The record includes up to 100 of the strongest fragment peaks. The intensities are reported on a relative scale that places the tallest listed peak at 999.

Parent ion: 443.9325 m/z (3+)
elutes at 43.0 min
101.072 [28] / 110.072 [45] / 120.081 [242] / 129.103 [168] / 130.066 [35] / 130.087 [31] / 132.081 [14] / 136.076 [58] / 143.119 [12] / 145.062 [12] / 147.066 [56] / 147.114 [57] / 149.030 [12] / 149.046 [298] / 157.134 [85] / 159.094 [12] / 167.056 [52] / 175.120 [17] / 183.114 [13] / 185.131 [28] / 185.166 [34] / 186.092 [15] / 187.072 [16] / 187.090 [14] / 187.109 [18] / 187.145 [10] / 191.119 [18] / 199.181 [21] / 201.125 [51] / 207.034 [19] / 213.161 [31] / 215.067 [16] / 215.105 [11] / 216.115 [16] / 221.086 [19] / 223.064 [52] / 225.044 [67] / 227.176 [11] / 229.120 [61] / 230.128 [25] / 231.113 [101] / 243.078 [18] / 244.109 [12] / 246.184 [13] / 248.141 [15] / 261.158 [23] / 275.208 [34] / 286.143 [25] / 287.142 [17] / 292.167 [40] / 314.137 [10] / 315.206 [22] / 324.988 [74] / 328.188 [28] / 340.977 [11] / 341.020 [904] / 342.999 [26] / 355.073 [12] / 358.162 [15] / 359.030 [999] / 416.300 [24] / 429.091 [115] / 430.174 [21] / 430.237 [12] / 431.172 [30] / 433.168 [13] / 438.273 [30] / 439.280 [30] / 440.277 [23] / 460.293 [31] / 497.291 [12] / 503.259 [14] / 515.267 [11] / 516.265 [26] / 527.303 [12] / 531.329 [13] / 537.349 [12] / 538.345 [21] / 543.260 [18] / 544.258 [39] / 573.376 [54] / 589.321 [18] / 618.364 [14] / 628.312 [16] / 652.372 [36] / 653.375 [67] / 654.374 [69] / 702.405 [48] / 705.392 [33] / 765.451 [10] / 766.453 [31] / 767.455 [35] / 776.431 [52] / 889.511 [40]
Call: LDLVLASSDIRK 0.90
Mods: none; Molecular formula: C58H104N16O19; Share of listed intensity explained: 10%; Bonds covered: 8 of 11; Protein's organism: Saccharomyces cerevisiae; Residues whose order the peaks leave open: L1-D2, L3-V4, I10-R11
Fragment matches: y_1 at 147.114; y_3 at 416.300; y_4 at 531.329; y_5 at 618.364; y_6 at 705.392; y_7 at 776.431; y_8 at 889.511; b_2 at 229.120; y_1-H2O at 129.103; y_1-NH3 at 130.087; a_2 at 201.125

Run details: Sample: Saccharomyces cerevisiae. Recorded for this sample: material: mitochondria; genotype: fmp40 deletion; method: Orbitrap Exploris 480, DDA positive mode. Protein digestion was performed with trypsin. Frag. method: HCD.